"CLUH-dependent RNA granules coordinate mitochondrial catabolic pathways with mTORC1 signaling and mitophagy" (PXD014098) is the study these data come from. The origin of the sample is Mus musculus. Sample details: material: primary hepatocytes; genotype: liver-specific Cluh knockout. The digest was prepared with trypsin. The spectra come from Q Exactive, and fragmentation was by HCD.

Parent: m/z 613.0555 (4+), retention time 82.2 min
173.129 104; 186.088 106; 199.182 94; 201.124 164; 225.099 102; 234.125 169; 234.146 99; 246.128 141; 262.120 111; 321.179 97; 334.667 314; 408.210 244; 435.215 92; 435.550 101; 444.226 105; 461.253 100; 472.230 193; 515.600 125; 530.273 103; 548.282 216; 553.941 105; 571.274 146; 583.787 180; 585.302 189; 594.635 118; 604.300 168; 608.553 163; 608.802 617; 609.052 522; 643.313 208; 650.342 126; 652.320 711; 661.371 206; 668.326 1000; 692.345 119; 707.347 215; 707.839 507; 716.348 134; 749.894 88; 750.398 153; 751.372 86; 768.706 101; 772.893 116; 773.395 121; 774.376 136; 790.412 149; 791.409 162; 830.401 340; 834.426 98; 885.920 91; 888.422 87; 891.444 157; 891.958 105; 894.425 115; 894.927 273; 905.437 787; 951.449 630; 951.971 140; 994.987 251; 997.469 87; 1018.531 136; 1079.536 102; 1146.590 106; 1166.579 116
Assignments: {"internal SL-CO": 173.129, "internal AN": 186.088, "internal SL": 201.124, "internal HS": 225.099, "internal NF-CO": 234.125, "y(2)": 234.146, "internal NF": 262.120, "y(3)": 321.179, "y(6)++": 334.667, "y(4)": 408.210, "y(12)+++": 435.215, "y(12)+++ isotope": 435.550, "b(4)-NH3": 444.226, "b(4)": 461.253, "y(14)+++": 515.600, "b(5)-H2O": 530.273, "b(5)": 548.282, "y(15)+++": 553.941, "y(5)": 571.274, "y(11)++": 583.787, "b(16)+++": 594.635, "prec-H2O++++": 608.553, "prec-NH3++++": 608.802, "prec-NH3++++ isotope": 609.052, "y(12)-H2O++": 643.313, "y(12)++": 652.320, "b(6)": 661.371, "y(6)": 668.326, "y(13)-H2O++": 707.347, "y(13)-NH3++": 707.839, "y(13)++": 716.348, "b(13)++": 749.894, "b(13)++ isotope": 750.398, "y(14)++": 772.893, "b(7)-NH3": 773.395, "y(21)+++": 774.376, "b(7)": 790.412, "y(15)++": 830.401, "y(16)-H2O++": 885.920, "b(8)-NH3": 888.422, "b(16)++": 891.444, "y(8)": 894.425, "y(16)++": 894.927, "b(8)": 905.437, "y(9)": 951.449, "y(18)++": 994.987, "b(9)": 1018.531, "y(10)": 1079.536, "b(10)": 1146.590, "y(11)": 1166.579}
Interpretation: KANFSLEDIQHSKGPEPYSSSK
Certainty: 0.99
Monoisotopic mass: 2448.1921 Da
Precursor error: +0.3 ppm
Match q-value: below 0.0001
From protein: 3-keto-steroid reductase/17-beta-hydroxysteroid dehydrogenase 7 (Hsd17b7, O88736)
Position in protein: 176-197
Species: Mus musculus
Measured neutral mass: 2448.193 Da